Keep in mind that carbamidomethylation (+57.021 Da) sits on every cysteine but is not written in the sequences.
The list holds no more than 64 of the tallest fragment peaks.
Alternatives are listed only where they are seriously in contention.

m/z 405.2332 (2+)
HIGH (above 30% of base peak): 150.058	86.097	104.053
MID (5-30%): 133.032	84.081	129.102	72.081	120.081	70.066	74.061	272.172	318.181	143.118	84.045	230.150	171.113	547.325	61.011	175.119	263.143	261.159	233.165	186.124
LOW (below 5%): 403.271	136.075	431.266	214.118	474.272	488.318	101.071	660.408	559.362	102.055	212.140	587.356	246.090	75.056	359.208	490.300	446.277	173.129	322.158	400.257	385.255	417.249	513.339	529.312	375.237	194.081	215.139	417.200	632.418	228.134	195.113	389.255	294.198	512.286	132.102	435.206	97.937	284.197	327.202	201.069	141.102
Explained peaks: 150.058 = y1 +M; 263.143 = y2 +L; 230.150 = b2 +TK; 490.300 = b4 +FL; 547.325 = b5 +G; 660.408 = b6 +L; 212.140 = b2-H2O; 359.208 = b3-H2O; 529.312 = b5-H2O; 74.061 = a1; 143.118 = int(LG-CO); 171.113 = int(LG); 233.165 = int(FL-CO); 261.159 = int(FL); 284.197 = int(LGL); 318.181 = int(FLG); 389.255 = int(KFL); 431.266 = int(FLGL); 446.277 = int(KFLG); 84.081 = immonium K-NH3; 86.097 = immonium L/I; 104.053 = immonium M; 120.081 = immonium F
Sequence: TKFLGLM (fairly confident, 85%)
PTMs: none
Molecular formula: C38H64N8O9S
Calculated monoisotopic mass: 808.4517 Da
Source protein: Uncharacterized protein (NEMVEDRAFT_v1g137575, A7SY55)
Position in protein: 123-129
Precursor neutral mass: 808.452 Da

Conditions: Material from Nematostella vectensis was analysed. Proteolysis was carried out with trypsin. MS used: Q Exactive. Where isotope peaks gave a fragment's charge, it was converted to its singly charged m/z.